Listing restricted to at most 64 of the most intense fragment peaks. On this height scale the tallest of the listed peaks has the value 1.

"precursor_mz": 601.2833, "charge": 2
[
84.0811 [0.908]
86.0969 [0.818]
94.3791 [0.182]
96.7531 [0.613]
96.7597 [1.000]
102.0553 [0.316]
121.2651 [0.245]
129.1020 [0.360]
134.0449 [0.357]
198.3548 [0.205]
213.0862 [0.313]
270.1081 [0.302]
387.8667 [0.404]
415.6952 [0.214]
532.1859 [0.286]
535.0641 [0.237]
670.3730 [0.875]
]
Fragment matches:
mz,ion
84.0811,Imm-K-NH3
86.0969,Imm-L/I
102.0553,Imm-E
134.0449,y1+
270.1081,int PDG
532.1859,y5+
670.3730,b6+
Interpretation: KLEDALPDGED (low, 60%); another sequence or form (low, 40%)
Observed mass: 1200.552 Da

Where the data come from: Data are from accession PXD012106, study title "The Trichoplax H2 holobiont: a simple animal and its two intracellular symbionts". The material is from Trichoplax sp. H2. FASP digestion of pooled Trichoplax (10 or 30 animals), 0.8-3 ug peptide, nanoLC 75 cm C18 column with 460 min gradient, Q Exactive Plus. Conditions of this sample: material: whole animals. Enzymatic digestion was performed using trypsin. Fragmentation used: HCD.